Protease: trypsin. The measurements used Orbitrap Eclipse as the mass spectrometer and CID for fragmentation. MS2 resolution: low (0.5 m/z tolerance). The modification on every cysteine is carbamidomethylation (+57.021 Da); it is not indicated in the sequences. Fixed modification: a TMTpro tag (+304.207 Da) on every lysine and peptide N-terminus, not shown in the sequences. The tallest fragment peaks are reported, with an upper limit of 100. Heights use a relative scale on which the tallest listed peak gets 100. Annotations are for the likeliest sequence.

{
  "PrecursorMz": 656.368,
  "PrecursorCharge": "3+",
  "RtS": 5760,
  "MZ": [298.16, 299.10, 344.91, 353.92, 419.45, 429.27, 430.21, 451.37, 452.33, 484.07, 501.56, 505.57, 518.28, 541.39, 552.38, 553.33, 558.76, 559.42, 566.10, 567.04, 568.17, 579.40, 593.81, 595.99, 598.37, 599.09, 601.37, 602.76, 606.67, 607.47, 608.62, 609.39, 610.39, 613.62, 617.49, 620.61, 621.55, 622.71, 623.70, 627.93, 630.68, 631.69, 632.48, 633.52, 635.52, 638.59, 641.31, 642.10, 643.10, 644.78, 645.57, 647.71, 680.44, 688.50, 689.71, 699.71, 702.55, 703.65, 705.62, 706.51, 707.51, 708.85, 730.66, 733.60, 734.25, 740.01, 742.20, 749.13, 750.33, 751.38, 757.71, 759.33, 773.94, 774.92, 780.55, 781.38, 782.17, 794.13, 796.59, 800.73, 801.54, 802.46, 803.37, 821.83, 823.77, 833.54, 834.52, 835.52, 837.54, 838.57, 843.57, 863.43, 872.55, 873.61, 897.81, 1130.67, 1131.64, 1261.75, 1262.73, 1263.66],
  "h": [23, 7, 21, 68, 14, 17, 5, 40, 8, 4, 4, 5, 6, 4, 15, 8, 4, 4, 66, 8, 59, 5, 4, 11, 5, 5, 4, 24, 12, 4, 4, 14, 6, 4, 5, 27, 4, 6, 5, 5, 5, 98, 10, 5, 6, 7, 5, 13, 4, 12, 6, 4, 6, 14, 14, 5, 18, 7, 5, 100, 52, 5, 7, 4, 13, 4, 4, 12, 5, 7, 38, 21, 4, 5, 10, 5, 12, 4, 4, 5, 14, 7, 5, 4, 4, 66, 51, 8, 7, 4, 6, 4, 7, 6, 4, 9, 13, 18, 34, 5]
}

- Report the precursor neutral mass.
  1966.082 Da, found by subtracting 1.00728 from the m/z and multiplying the difference by 3.

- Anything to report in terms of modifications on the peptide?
  No, none to report.

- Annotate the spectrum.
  {"y4^2": 353.92, "y5^2": 419.45, "y1": 451.37, "y1+i": 452.33, "y2": 552.38, "b8^2": 566.10, "y8^2": 568.17, "y3": 609.39, "y3+i": 610.39, "y9^2": 617.49, "b9^2": 631.69, "y4-18": 688.50, "y4": 706.51, "y4+i": 707.51, "b12^2": 759.33, "b5": 833.54, "y5": 837.54, "y5+i": 838.57, "b8": 1130.67, "b9": 1261.75}

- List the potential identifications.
  VWSGVPAEMPGTK
Confidence: 0.99